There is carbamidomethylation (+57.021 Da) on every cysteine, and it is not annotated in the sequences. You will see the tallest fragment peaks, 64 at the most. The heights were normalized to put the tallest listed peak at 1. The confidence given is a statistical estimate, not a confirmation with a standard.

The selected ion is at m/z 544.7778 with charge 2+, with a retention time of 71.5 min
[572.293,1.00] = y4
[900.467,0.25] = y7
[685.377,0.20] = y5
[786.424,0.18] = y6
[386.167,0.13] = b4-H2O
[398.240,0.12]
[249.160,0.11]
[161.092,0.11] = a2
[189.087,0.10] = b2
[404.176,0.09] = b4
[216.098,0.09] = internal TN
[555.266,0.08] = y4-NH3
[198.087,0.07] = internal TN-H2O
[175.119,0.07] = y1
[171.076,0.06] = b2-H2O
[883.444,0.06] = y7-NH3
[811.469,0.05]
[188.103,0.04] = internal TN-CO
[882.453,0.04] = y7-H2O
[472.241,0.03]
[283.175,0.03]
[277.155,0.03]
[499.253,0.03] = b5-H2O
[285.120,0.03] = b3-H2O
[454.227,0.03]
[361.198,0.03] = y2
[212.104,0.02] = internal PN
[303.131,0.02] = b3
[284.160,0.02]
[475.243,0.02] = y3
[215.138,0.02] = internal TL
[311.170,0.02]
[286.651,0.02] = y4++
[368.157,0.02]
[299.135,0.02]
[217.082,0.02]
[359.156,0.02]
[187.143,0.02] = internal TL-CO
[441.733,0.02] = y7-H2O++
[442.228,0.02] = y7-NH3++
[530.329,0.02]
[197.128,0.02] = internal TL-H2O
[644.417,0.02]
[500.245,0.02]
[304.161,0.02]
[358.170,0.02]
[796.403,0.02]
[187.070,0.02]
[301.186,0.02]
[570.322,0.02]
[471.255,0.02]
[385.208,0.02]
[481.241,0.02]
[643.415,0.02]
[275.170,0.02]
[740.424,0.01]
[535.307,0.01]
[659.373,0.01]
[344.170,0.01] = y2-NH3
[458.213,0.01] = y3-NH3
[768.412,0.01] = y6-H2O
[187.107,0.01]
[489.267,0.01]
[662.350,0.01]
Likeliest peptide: STNTLPNWR
Conf.: 0.99
Formula: C47H73N15O15; Calculated monoisotopic mass: 1087.5411 Da; Explained intensity: 78%; Bond coverage: 7 of 8; Organism: Aquifex aeolicus; Precursor neutral mass: 1087.541 Da; Termini: one end was not made by the enzyme; Stretches of unproven order: S1-T2

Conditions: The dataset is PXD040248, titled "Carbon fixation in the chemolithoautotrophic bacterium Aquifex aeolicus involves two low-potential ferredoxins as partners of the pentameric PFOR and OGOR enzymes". The sample comes from Aquifex aeolicus. Recorded for this sample: strain: VF5; material: cells; medium: SME mineral medium with thiosulfate under H2/CO2; time: late exponential phase; extract: total protein extract (5% SDS), S-Trap digestion. Peptides were produced with trypsin as the protease. The mass spectrometer used was Q Exactive, with HCD as the fragmentation method.